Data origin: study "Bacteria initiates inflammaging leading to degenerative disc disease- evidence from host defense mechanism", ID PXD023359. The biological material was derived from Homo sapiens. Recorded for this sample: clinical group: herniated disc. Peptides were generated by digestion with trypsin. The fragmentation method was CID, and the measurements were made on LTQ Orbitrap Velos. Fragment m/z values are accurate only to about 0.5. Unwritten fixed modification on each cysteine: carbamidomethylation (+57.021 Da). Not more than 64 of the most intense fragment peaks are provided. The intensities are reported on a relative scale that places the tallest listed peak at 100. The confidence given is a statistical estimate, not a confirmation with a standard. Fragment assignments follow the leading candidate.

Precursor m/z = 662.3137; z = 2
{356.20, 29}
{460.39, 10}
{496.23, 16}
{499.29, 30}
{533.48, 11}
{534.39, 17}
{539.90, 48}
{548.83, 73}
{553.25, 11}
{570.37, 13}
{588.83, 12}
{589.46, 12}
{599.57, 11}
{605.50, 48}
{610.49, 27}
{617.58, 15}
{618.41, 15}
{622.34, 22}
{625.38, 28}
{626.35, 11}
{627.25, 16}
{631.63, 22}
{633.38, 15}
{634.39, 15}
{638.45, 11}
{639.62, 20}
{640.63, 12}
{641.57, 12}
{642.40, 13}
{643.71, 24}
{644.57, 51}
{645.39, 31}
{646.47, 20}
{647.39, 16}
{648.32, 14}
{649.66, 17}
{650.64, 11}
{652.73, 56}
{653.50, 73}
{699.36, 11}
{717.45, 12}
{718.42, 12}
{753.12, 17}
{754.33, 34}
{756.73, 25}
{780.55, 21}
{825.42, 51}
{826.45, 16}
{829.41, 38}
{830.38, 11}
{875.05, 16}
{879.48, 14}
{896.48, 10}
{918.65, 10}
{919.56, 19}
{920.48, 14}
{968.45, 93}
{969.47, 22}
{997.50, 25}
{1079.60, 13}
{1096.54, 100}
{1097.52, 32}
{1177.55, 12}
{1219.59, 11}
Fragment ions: y3 +WYK 496.23, y4 +E 625.38, y5 +E 754.33, y6 +A 825.42, y7 +E(me) 968.45, y8 +Q 1096.54, y8^2 548.83, y9^2 +L 605.50, b3 +NLQ 356.20, b4 +E(me) 499.29, b5 +A 570.37, b6 +E 699.36, b9 +EWY 1177.55, b5-NH3 553.25, b8-NH3 997.50, p-H2O^2 653.50, y4 13C 626.35, y6 13C 826.45, y7 13C 969.47, y8 13C 1097.52
What it could be:
  NLQE(me)AEEWYK | probable
Mods: methylation on E4 | Molecular formula: C60H86N14O20 | Monoisotopic mass: 1322.6143 Da | Mass error: -1.1 ppm | Matched intensity: 47% | Bond coverage: 8 of 9 | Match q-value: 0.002 | Neutral mass: 1322.613 Da | Residues whose order the peaks leave open: W8-Y9